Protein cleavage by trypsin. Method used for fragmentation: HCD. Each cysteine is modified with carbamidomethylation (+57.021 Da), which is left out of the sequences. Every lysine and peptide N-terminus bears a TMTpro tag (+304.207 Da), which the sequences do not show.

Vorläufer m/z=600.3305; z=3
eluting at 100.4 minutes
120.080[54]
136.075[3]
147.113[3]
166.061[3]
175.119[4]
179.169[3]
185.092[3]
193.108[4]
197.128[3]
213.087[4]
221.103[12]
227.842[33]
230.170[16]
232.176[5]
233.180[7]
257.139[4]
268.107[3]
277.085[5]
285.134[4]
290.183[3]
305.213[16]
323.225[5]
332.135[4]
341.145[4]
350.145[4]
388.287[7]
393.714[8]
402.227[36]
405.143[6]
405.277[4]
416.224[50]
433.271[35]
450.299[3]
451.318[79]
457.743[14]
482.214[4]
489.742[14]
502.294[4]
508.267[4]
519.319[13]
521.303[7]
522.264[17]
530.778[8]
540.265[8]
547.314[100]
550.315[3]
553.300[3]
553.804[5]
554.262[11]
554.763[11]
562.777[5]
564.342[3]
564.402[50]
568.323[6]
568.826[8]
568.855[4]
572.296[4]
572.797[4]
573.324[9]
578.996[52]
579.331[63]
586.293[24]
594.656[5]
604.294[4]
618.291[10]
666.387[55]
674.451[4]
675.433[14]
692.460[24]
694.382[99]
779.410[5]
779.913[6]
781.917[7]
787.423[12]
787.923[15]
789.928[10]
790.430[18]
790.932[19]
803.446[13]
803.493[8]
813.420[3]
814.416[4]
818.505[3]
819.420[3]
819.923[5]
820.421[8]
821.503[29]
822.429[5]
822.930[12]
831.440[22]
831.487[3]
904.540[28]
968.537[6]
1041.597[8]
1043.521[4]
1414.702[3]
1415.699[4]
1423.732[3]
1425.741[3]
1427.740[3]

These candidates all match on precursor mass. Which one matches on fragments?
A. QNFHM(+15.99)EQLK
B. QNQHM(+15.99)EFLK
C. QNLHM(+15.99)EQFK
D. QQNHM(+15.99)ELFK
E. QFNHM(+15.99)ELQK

Result: A, QNFHM(+15.99)EQLK.

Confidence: confident
Explained peaks:
547.314	b2
694.382	b3
451.318	y1
579.331	precursor-64(3+) isotope
666.387	a3
120.080	immonium F
578.996	precursor-64(3+)
416.224	b4(2+)
564.402	y2
433.271	b1
821.503	y4
904.540	y5-64
692.460	y3
831.440	b4
305.213	intact tag
489.742	b5(2+)
675.433	y3-17
803.446	a4
519.319	a2
554.763	b6(2+) isotope
554.262	b6(2+)
618.291	b7(2+)
803.493	y4-18
1041.597	y6-64
521.303	y6-64(2+)
405.143	M(+15.99)EQ internal
968.537	y5
594.656	precursor-17(3+)
277.085	M(+15.99)E internal
405.277	a1
814.416	b4-17
257.139	FH-28 internal
285.134	FH internal
1043.521	b6-64
674.451	y3-18
553.300	y6(2+)